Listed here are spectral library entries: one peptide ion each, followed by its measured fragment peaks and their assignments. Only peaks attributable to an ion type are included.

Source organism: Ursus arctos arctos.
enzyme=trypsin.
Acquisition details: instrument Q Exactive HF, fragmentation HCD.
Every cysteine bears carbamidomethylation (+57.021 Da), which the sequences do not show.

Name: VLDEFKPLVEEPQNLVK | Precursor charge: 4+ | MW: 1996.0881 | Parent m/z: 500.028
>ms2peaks
Mz 147.113; intensity 63; annotation y1,
Mz 183.149; intensity 15; annotation int(PL-CO),
Mz 185.165; intensity 100; annotation a2,
Mz 200.140; intensity 18; annotation int(NL-CO),
Mz 201.123; intensity 17; annotation int(LD-CO),
Mz 211.145; intensity 17; annotation int(PL),
Mz 213.160; intensity 38; annotation b2,
Mz 226.119; intensity 30; annotation int(PQ),
Mz 228.134; intensity 15; annotation int(NL),
Mz 229.118; intensity 26; annotation int(LD),
Mz 245.077; intensity 23; annotation int(DE),
Mz 246.181; intensity 27; annotation y2,
Mz 276.171; intensity 14; annotation int(FK),
Mz 310.212; intensity 13; annotation int(PLV),
Mz 328.185; intensity 18; annotation b3,
Mz 340.161; intensity 33; annotation int(PQN),
Mz 349.714; intensity 42; annotation y6++,
Mz 358.162; intensity 12; annotation int(LDE),
Mz 438.308; intensity 15; annotation int(KPLV),
Mz 439.252; intensity 14; annotation int(PLVE),
Mz 453.245; intensity 31; annotation int(PQNL),
Mz 473.309; intensity 41; annotation y4,
Mz 584.341; intensity 21; annotation y5-NH3,
Mz 698.420; intensity 77; annotation y6,
Mz 829.448; intensity 17; annotation b7,
Mz 942.530; intensity 26; annotation b8
Confidence in the match: very strong, 99%